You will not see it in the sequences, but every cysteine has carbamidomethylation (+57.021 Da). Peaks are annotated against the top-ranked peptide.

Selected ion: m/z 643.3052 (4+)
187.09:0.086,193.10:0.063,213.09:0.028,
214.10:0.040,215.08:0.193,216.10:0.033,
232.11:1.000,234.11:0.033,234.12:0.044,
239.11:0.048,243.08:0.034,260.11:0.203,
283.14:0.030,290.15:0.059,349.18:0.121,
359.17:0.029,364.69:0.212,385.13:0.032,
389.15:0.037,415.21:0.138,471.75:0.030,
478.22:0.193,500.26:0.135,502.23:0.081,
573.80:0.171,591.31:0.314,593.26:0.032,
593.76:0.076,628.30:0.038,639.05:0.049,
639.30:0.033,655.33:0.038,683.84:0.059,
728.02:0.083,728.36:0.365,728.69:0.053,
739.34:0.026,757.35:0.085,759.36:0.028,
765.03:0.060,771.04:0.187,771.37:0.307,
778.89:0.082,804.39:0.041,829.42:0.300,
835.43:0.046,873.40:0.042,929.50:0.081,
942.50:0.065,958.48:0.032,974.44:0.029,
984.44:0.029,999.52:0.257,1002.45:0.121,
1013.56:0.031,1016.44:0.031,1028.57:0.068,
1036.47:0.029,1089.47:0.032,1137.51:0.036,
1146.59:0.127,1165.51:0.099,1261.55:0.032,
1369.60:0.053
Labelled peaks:
* 232.11 = a2
* 239.11 = internal TH
* 260.11 = b2
* 349.18 = y3
* 364.69 = y6²⁺
* 389.15 = b3
* 415.21 = y7²⁺
* 471.75 = y8²⁺
* 478.22 = y4
* 500.26 = y9²⁺
* 573.80 = y10²⁺
* 591.31 = y5
* 593.76 = b11-H2O²⁺
* 639.05 = prec-NH3⁴⁺
* 639.30 = prec-NH3⁴⁺+i
* 655.33 = y11²⁺
* 683.84 = y12²⁺
* 728.02 = y20³⁺
* 728.36 = y6
* 771.04 = y21³⁺
* 771.37 = y21³⁺+i
* 829.42 = y7
* 942.50 = y8
* 999.52 = y9
* 1016.44 = b9
* 1146.59 = y10
* 1261.55 = b12
Best hit: CVEGLRGEDSTGYFGLTHLESSR
Confidence: high
Molecular formula: C108H168N32O39S; Precursor mass error: +1.9 ppm; Share of listed intensity explained: 70%; Bond coverage: 13 of 22; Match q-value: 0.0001; Source protein: N(4)-bis(aminopropyl)spermidine synthase (bpsA, B5Y8E1); Protein positions: 226-248; Measured neutral mass: 2569.192 Da; Order not fixed by the main ion series: C1-V2, G4-D9, S10-T11, S21-R23

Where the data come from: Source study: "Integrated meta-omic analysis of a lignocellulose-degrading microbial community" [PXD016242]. Experimental condition: organism: SEM1b microbial consortium (Ruminiclostridium thermocellum, Coprothermobacter proteolyticus, Methanothermobacter thermautotrophicus and others); material: cells from culture; medium: spruce cellulose medium; time: 13 h. Digest: trypsin. Acquired on Q Exactive with HCD.